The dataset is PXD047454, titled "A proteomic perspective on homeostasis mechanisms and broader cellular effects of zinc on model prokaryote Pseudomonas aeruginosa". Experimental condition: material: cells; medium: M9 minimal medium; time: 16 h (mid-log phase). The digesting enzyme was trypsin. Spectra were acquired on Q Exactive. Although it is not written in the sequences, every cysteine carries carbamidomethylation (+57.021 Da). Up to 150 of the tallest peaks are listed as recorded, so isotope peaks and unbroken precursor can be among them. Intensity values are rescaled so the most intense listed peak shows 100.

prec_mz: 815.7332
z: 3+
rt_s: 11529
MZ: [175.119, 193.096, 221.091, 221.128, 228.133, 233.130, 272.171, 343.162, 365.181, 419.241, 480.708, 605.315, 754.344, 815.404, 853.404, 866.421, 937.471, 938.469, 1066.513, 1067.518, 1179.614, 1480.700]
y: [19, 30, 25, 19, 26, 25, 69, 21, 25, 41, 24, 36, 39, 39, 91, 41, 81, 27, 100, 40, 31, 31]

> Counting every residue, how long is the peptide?
Residues: 21.

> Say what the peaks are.
175.119 [y1] | 272.171 [y2] | 419.241 [y3] | 605.315 [y4] | 866.421 [y6] | 937.471 [y7] | 1066.513 [y8] | 1179.614 [y9] | 754.344 [b7] | 853.404 [b8] | 228.133 [LN internal] | 343.162 [LND internal] | 938.469 [y7 M+1] | 1067.518 [y8 M+1]

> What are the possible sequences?
ALHTSDEVLNDAIEANFWFPR (99%)

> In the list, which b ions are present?
b7 and b8.

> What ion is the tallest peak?
The ion y8 accounts for m/z 1066.513: the last 8 residues (EANFWFPR), charge 1+.